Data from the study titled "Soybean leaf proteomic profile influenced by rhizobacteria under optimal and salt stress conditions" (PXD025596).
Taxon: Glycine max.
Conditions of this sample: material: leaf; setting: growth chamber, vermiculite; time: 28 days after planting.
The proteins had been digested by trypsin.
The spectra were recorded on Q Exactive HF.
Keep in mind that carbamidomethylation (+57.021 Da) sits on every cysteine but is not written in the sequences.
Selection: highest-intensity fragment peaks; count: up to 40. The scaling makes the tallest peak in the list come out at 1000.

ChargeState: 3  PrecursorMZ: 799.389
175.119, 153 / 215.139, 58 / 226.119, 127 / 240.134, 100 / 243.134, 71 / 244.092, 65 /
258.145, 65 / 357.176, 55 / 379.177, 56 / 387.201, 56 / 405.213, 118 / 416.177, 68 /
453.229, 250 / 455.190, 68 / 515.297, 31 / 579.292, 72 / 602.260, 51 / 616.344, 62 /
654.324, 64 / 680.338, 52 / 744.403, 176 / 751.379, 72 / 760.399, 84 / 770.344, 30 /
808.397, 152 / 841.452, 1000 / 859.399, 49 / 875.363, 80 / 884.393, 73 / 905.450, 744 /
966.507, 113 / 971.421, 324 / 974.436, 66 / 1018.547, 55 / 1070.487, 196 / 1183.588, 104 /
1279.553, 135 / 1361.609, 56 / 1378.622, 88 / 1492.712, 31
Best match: EKFPGANDFGSEVIPGATSIGM[+15.9949]R
Certainty: 0.99
Mods: oxidation on M22; Elemental formula: C104H162N28O35S; Share of listed intensity explained: 71%; Cleavages seen: 12 of 22; Protein match: Glucose-1-phosphate adenylyltransferase (LOC100790187, I1JJP2); Position in protein: 310-332; Taxon: Glycine max
Peak annotations: 175.119 (y1), 226.119 (int. PGA), 240.134 (b2-H2O), 258.145 (b2), 379.177 (y3), 387.201 (b3-H2O), 405.213 (b3), 453.229 (y9++), 455.190 (int. PGAND), 515.297 (y5-CH4SO), 579.292 (y5), 602.260 (int. PGANDF), 616.344 (y6-CH4SO), 680.338 (y6), 744.403 (y8-CH4SO), 751.379 (y7), 808.397 (y8), 841.452 (y9-CH4SO), 859.399 (b8), 905.450 (y9), 1279.553 (b12), 1361.609 (b13-NH3), 1378.622 (b13)
Apparently also in the isolation window: TANELVSNFGEFDR/2 at m/z 799.88, with 416.177 (b4), 770.344 (y6), 884.393 (y7), 971.421 (y8), 1070.487 (y9)